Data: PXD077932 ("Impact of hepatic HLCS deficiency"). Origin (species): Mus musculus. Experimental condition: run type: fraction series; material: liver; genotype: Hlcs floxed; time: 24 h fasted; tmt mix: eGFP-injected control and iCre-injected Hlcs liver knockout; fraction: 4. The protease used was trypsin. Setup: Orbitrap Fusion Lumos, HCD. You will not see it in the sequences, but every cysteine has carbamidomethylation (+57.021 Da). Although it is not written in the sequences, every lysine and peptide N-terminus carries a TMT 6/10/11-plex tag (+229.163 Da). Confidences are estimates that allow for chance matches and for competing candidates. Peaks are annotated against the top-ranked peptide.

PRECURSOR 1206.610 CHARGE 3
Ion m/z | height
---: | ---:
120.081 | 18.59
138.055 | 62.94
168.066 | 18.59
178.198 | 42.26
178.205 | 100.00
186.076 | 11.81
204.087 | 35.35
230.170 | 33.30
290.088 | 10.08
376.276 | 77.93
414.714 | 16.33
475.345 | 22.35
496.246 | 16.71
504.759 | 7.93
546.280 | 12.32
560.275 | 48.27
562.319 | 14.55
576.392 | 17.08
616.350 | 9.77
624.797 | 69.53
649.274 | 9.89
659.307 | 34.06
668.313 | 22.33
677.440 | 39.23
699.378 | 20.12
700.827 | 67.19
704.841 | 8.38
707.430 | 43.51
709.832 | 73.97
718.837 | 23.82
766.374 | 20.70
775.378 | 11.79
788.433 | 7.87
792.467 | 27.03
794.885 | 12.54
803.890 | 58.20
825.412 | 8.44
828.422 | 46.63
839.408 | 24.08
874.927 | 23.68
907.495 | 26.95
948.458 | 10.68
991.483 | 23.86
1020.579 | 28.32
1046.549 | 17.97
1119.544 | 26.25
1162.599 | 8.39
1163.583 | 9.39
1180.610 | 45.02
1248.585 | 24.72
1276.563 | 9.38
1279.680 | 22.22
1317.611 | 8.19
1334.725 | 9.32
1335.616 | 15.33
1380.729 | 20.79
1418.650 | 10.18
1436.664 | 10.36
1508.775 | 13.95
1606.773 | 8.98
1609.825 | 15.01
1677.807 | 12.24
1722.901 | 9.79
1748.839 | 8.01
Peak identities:
120.08 → immonium F
230.17 → cleaved tag
376.28 → y(1)
414.71 → b(5)²⁺
475.35 → y(2)
496.25 → b(6)²⁺
560.28 → b(7)²⁺
562.32 → b(3)
576.39 → y(3)
624.80 → b(8)²⁺
659.31 → b(9)-H2O²⁺
668.31 → b(9)²⁺
677.44 → y(4)
699.38 → b(4)
709.83 → b(10)-H2O²⁺
718.84 → b(10)²⁺
766.37 → b(11)-H2O²⁺
775.38 → b(11)²⁺
792.47 → y(5)
794.89 → b(12)-H2O²⁺
803.89 → b(12)²⁺
828.42 → b(5)
839.41 → b(13)²⁺
874.93 → b(14)²⁺
907.50 → y(6)
948.46 → b(15)²⁺
991.48 → b(6)
1020.58 → y(7)
1119.54 → b(7)
1162.60 → y(8)-H2O
1163.58 → y(8)-NH3
1180.61 → y(8)
1248.59 → b(8)
1279.68 → y(9)
1317.61 → b(9)-H2O
1335.62 → b(9)
1380.73 → y(10)
1418.65 → b(10)-H2O
1436.66 → b(10)
1508.78 → y(11)
1606.77 → b(12)
1609.83 → y(12)
1677.81 → b(13)
1748.84 → b(14)
Match: GQFHEYQESTIGAAFLTQTVCLDDTTVK (confidence 0.99)
Modified residues: only the fixed ones | Elemental formula: C154[13C]8H251N37[15N]2O52S | Calculated mass: 3616.8125 Da | Matched intensity: 69% | Bonds covered: 25 of 27 | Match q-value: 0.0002 | From protein: Ras-related protein Rab-5C (Rab5c, P35278) | Organism: Mus musculus